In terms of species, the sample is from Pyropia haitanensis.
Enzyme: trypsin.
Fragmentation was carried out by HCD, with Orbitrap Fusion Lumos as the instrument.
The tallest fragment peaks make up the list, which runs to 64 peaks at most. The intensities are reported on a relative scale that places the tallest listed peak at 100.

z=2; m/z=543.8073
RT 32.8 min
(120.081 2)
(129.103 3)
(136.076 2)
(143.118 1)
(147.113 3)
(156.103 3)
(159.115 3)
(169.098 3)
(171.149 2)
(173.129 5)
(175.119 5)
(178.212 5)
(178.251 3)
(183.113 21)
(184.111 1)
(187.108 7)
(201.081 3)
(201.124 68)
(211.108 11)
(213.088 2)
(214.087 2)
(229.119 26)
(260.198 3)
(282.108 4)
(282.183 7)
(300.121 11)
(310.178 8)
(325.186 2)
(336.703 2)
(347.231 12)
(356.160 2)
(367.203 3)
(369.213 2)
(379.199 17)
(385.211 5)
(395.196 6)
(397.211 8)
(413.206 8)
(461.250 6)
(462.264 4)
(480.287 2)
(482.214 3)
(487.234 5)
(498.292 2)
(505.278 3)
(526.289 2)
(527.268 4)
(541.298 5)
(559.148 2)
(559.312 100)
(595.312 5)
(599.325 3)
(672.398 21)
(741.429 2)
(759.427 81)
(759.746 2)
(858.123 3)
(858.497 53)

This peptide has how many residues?
Length: 10 residues.

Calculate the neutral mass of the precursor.
1085.600 Da, the result of (m/z minus 1.00728) times 2.

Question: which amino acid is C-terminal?
Lysine (K)

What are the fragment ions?
  147.113 y1 +K
  260.198 y2 +I
  347.231 y3 +S
  462.264 y4 +D
  559.312 y5 +P
  672.398 y6 +L
  336.703 y6^2+
  759.427 y7 +S
  858.497 y8 +V
  229.119 b2 +EV
  129.103 y1-H2O
  541.298 y5-H2O
  211.108 b2-H2O
  310.178 b3-H2O
  397.211 b4-H2O
  201.124 a2
  159.115 int VS-CO
  169.098 int VS-H2O
  187.108 int VS
  213.088 int PD
  282.108 int PDS-H2O
  300.121 int PDS
  413.206 int SLPD

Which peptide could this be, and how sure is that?
EVVSLPDSIK
How sure: 0.99

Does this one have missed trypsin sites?
None present.

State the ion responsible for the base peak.
The ion at m/z 559.312 is y5, corresponding to the last 5 residues (PDSIK), charge 1+.

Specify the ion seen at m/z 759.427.
Peak m/z 759.427 -> y7: the last 7 residues (SLPDSIK), charge 1+.